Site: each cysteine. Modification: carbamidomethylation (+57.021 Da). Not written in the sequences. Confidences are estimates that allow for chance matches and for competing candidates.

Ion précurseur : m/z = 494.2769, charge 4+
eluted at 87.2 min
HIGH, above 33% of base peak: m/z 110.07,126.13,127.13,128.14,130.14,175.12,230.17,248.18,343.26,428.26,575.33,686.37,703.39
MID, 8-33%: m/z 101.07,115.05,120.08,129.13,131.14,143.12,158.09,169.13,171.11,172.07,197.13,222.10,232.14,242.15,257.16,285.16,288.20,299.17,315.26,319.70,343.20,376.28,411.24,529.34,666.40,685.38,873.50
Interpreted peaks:
175.12,y1 +R
232.14,y2 +G
428.26,y4 +PV
575.33,y5 +F
703.39,y6 +Q
873.50,y8 +GL
242.15,b2 +(ac)-AK
158.09,y1-NH3
411.24,y4-NH3
686.37,y6-NH3
299.17,internal-GLQ
101.07,imm Q
120.08,imm F
First choice: (ac)-AKSKSRSSRAGLQFPVGR [0.90]
Modified residues: acetylation on the N-terminus | Calculated monoisotopic mass: 1973.0919 Da | Matched intensity: 36% | Bond coverage: 7 of 17 | From protein: Histone H2A type 1-A (H2AC1, Q96QV6) | Protein positions: 13-30 | Measured neutral mass: 1973.078 Da

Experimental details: The sample under study is from Homo sapiens. Sample details: material: cell-derived extracellular matrix; method: TMT 7-plex labelling. enzyme=trypsin. The experiment used HCD for fragmentation.